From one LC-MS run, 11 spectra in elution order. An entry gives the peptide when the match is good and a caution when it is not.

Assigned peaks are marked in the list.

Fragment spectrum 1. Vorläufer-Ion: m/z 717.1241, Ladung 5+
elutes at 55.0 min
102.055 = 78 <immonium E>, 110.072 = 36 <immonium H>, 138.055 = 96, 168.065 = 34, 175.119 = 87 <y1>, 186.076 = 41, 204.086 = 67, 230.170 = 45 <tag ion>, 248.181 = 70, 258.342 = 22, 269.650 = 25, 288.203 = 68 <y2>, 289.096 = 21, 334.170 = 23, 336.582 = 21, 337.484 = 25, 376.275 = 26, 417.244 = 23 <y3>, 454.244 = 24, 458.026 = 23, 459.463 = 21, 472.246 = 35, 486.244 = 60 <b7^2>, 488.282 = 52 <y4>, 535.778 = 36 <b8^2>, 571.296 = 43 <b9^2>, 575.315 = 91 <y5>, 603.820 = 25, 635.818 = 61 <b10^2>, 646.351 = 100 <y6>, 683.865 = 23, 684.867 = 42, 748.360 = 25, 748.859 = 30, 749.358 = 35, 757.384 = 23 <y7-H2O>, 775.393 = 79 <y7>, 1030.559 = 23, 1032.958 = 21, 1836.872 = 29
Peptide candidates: {"[+229.1629]-TAM[+15.9949]STPHVAEPAENEHDEQDENGAEASAELR with an M+1 precursor": "75%"}
Precursor neutral mass: 3580.584 Da (M+1 peak)

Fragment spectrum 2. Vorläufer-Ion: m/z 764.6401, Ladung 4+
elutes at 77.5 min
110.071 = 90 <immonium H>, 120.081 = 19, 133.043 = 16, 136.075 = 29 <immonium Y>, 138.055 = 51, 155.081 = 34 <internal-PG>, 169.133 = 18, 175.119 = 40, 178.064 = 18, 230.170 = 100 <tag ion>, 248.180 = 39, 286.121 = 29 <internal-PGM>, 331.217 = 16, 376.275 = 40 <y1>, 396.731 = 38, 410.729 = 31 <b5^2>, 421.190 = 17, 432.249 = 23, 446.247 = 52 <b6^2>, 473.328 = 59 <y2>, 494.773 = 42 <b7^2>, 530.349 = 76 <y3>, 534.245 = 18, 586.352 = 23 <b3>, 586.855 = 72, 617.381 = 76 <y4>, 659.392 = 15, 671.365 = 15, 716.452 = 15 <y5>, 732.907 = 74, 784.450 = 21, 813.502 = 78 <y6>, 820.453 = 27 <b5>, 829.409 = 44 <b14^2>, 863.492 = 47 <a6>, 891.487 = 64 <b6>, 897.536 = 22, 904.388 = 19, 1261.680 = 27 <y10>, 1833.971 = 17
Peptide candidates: {"[+229.1629]-REAAYAPPASGNQN[+0.9840]HPGMYPVSGPK[+229.1629]": "50%", "[+229.1629]-REAAYAPPASGN[+0.9840]QNHPGMYPVSGPK[+229.1629]": "35%", "[+229.1629]-REAAYAPPASGNQ[+0.9840]NHPGMYPVSGPK[+229.1629]": "10%"}
Species: Mus musculus; Precursor neutral mass: 3054.531 Da

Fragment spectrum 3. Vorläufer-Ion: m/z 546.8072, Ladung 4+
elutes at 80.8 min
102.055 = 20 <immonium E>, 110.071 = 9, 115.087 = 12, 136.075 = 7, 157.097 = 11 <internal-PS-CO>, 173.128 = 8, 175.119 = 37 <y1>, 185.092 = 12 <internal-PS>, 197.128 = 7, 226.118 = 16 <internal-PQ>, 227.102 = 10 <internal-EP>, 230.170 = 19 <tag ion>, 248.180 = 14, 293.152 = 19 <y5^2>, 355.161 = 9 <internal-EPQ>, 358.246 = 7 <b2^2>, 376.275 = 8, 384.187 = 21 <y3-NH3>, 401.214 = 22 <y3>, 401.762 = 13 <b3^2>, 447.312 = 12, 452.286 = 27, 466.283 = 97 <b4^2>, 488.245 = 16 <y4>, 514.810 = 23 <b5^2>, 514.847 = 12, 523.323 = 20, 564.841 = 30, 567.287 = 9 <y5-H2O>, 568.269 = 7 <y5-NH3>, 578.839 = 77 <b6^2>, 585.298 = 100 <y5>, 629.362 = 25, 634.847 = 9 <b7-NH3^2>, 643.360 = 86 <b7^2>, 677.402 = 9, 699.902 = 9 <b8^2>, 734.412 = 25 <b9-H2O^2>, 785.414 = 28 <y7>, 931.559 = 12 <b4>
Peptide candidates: {"[+229.1629]-K[+229.1629]QSEPQEISLPSPER with an M+1 precursor": "99%"}
Modified residues: a TMT 6/10/11-plex tag on the N-terminus and a TMT 6/10/11-plex tag on K1; Species: Mus musculus; Precursor neutral mass: 2183.200 Da (M+1 peak)

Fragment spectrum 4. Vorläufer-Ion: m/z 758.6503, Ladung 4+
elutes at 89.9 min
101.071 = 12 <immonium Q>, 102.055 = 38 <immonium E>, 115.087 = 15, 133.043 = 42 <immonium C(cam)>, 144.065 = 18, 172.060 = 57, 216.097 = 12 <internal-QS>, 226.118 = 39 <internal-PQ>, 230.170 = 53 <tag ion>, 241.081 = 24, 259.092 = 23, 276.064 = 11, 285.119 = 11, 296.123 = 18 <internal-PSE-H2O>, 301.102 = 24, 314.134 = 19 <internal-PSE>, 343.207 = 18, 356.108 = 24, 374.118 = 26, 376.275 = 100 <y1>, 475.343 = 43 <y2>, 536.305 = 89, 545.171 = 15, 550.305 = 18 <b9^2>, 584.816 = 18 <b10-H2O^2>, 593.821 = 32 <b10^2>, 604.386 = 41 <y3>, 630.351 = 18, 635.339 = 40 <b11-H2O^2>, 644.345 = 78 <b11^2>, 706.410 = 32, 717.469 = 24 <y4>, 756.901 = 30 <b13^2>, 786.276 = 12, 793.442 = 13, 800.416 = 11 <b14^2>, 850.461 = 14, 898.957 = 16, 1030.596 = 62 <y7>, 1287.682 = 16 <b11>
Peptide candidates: {"[+229.1629]-VRPSTGNSASTPQSQC[+57.0215]LPSEIEVK[+229.1629] with an M+1 precursor": "90%"}
Modified residues: a TMT 6/10/11-plex tag on the N-terminus, carbamidomethylation on C16 and a TMT 6/10/11-plex tag on K24; Precursor neutral mass: 3030.572 Da (M+1 peak)

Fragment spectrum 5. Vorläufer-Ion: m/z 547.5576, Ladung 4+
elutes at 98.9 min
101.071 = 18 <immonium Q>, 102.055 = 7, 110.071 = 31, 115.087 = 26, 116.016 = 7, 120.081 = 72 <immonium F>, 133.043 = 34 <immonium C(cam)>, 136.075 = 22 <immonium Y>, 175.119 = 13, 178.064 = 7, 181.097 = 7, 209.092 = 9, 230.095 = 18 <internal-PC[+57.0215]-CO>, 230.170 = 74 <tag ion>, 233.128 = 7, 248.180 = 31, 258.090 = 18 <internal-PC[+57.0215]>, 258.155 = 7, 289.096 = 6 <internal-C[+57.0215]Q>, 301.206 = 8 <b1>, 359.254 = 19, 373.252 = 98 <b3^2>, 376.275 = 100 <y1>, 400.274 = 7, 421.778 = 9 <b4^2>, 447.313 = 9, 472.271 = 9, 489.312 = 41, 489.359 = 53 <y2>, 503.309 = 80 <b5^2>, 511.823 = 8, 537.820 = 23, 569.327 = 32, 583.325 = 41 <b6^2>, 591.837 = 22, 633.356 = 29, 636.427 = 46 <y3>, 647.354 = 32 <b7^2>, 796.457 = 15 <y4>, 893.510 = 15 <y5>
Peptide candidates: {"[+229.1629]-ASK[+229.1629]PYC[+57.0215]QPC[+57.0215]FLK[+229.1629] with an M+1 precursor": "99%"}
Modified residues: a TMT 6/10/11-plex tag on the N-terminus, a TMT 6/10/11-plex tag on K3, carbamidomethylation on C6, carbamidomethylation on C9 and a TMT 6/10/11-plex tag on K12; Species: Mus musculus; Precursor neutral mass: 2186.201 Da (M+1 peak)

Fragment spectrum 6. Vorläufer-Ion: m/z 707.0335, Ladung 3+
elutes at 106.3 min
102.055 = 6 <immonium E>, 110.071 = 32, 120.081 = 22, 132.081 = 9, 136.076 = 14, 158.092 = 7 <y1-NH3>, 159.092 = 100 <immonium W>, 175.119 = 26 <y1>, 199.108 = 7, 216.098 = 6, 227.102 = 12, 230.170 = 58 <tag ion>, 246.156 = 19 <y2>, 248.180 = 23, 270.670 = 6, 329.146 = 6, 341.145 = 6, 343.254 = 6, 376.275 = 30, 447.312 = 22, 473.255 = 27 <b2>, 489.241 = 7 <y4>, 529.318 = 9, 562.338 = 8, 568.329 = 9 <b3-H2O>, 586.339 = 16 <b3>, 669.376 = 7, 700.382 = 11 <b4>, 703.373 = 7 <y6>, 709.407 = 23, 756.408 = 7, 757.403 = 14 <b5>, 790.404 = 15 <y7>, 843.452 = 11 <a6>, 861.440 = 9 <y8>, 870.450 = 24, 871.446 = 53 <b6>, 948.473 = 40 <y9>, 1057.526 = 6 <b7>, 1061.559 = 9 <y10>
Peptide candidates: {"[+229.1629]-NEINGNWISASTINEAR with an M+1 precursor": "99%"}
Modified residues: a TMT 6/10/11-plex tag on the N-terminus; Species: Mus musculus; Precursor neutral mass: 2118.079 Da (M+1 peak)

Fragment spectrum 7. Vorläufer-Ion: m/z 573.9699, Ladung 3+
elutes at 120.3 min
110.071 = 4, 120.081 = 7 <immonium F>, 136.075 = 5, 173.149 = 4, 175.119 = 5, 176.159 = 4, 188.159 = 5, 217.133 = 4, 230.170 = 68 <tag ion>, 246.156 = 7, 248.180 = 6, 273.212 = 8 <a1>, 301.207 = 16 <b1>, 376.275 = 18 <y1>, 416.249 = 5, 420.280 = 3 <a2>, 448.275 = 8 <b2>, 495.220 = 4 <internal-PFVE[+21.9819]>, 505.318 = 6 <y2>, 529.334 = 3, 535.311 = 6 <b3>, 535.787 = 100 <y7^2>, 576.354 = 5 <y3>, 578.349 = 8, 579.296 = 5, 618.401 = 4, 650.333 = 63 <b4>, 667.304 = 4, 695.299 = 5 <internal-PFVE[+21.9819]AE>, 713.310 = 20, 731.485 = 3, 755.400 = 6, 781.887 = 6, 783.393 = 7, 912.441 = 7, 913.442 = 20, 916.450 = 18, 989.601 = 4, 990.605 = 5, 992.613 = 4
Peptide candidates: {"[+229.1629]-AFSDPFVEAEK[+229.1629] and a sodium ion in place of a proton (+21.982 Da), position not fixed by the fragments": "90%"}
Species: Mus musculus; Precursor neutral mass: 1718.888 Da

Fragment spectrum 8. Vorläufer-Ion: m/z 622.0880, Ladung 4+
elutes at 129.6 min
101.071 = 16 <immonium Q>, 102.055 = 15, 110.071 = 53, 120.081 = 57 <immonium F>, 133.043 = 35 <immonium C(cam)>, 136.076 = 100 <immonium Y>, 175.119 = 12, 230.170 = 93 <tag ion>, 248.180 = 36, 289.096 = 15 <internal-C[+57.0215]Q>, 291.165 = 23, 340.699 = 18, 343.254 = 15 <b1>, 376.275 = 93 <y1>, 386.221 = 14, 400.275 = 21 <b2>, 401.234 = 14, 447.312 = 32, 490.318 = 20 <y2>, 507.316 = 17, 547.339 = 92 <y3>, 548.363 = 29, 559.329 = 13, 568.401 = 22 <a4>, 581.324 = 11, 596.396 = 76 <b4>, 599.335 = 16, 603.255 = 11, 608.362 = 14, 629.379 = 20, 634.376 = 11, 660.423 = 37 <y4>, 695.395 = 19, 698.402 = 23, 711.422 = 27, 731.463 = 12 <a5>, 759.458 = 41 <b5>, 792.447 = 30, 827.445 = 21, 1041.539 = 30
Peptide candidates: {"[+229.1629]-LGPVYC[+57.0215]QASFSGTNIIGNK[+229.1629] with an M+1 precursor": "90%"}
Modified residues: a TMT 6/10/11-plex tag on the N-terminus, carbamidomethylation on C6 and a TMT 6/10/11-plex tag on K19; Species: Mus musculus; Precursor neutral mass: 2484.323 Da (M+1 peak)

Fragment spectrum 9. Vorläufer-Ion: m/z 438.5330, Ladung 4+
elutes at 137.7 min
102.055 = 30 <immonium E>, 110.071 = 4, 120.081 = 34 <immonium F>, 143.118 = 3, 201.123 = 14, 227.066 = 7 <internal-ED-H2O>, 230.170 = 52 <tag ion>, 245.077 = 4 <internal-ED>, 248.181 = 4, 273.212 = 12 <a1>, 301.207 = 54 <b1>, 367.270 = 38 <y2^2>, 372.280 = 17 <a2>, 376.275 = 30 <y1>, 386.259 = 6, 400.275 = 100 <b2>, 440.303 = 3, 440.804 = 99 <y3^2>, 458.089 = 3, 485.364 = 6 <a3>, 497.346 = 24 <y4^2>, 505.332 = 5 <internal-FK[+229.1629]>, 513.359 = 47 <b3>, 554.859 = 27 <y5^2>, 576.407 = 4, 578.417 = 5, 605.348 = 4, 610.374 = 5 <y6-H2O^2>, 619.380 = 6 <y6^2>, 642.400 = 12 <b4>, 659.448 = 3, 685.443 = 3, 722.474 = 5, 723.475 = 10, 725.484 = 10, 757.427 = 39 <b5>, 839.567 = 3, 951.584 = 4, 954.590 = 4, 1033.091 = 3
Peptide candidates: {"[+229.1629]-AVLEDIFK[+229.1629]K[+229.1629] with an M+1 precursor": "99%"}
Modified residues: a TMT 6/10/11-plex tag on the N-terminus, a TMT 6/10/11-plex tag on K8 and a TMT 6/10/11-plex tag on K9; Species: Mus musculus; Precursor neutral mass: 1750.103 Da (M+1 peak)

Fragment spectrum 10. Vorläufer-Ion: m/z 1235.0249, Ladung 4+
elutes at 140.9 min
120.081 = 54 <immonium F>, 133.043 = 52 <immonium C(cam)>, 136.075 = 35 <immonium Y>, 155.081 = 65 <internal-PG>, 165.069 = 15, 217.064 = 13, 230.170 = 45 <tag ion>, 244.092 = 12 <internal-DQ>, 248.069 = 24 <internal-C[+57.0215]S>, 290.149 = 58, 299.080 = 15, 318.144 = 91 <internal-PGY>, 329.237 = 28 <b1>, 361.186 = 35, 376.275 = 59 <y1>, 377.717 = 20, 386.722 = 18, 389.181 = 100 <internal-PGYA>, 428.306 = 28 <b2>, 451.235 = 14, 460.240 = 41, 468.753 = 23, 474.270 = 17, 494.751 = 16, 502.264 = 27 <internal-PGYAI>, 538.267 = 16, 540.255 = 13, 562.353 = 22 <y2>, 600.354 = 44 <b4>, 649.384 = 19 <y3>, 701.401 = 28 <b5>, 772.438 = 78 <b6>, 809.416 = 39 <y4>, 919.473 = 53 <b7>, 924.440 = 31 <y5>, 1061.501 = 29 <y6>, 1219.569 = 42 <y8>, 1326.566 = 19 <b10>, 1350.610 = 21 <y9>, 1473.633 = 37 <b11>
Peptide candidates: {"[+229.1629]-VVGDTAM[+15.9949]C[+57.0215]SC[+57.0215]FPGYAIMADGVSC[+57.0215]EDQDEC[+57.0215]LMGTHDC[+57.0215]SWK[+229.1629] with an M+3 precursor": "90%"}
Modified residues: a TMT 6/10/11-plex tag on the N-terminus, oxidation on M7, carbamidomethylation on C8, carbamidomethylation on C10, carbamidomethylation on C23, carbamidomethylation on C29, carbamidomethylation on C36 and a TMT 6/10/11-plex tag on K39; Species: Mus musculus; Precursor neutral mass: 4936.070 Da (M+3 peak)

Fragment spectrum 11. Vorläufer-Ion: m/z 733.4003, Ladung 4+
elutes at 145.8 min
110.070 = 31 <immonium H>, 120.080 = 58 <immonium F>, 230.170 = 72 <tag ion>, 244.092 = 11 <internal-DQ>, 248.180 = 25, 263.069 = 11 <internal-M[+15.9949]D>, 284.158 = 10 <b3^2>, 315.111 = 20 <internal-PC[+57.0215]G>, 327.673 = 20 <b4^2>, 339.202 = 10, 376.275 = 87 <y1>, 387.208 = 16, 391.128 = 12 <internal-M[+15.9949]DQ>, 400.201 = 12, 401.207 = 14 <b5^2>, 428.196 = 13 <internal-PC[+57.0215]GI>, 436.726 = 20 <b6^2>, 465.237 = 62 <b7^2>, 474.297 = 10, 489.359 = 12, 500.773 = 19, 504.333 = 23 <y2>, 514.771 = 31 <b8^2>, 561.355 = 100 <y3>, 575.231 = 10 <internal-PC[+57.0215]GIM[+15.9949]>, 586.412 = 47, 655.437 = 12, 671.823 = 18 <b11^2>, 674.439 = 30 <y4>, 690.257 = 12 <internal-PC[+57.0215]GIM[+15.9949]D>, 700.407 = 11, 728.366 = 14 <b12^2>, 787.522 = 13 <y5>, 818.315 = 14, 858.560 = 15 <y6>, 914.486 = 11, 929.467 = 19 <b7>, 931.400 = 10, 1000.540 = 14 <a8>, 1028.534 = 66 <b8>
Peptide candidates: {"[+229.1629]-AEHSFAGVPC[+57.0215]GIM[+15.9949]DQLIALLGQK[+229.1629] with an M+1 precursor": "98%"}
Modified residues: a TMT 6/10/11-plex tag on the N-terminus, carbamidomethylation on C10, oxidation on M13 and a TMT 6/10/11-plex tag on K23; Species: Mus musculus; Precursor neutral mass: 2929.572 Da (M+1 peak)

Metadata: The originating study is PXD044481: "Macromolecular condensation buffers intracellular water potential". Sample origin: Mus musculus. Lysis in urea, Lys-C/trypsin digestion, TMT10plex labelling, pooled, basic pH reverse-phase fractionation into 18 fractions, nanoLC-MS/MS on Q Exactive Plus, data-dependent acquisition. Digestion protease: trypsin. The method of fragmentation was HCD.